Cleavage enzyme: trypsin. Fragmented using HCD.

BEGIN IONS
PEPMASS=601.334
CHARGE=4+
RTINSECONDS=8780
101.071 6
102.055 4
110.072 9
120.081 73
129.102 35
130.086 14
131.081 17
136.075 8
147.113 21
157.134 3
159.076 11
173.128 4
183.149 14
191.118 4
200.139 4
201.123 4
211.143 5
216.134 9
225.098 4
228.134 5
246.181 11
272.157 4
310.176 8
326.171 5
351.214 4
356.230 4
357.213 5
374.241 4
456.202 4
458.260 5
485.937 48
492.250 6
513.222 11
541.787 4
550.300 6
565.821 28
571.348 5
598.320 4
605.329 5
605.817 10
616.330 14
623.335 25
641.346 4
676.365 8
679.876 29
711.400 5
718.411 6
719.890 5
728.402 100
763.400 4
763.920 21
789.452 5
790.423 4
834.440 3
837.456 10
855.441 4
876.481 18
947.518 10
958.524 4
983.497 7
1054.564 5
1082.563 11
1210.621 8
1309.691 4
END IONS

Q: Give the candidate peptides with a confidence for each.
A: SAISKEIFAPLDERMLGAVQVK
Estimated confidence: 99%

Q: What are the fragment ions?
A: 728.402 y13++; 120.081 immonium F; 485.937 y13+++; 129.102 y1-H2O; 679.876 y12++; 565.821 y10++; 623.335 y11++; 147.113 y1; 763.920 y14++; 876.481 b8; 131.081 a2; 616.330 b6; 130.086 y1-NH3; 183.149 internal-PL-CO; 246.181 y2; 159.076 b2; 947.518 b9; 837.456 y15++; 216.134 internal-SK; 101.071 immonium Q; 228.134 internal-VQ; 711.400 b7-H2O; 719.890 y13-NH3++; 357.213 y3-NH3; 458.260 internal-ISKE; 326.171 internal-PLD; 211.143 internal-PL; 958.524 y17++; 598.320 b6-H2O; 374.241 y3; 201.123 internal-IS; 173.128 internal-IS-CO; 356.230 y3-H2O; 200.139 internal-VQ-CO; 102.055 immonium E; 272.157 b3

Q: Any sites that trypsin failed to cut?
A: 2 skipped, after K5 and R14.

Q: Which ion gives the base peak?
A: m/z 728.402 is identified as y13++, representing the last 13 residues (PLDERMLGAVQVK), charge 2+.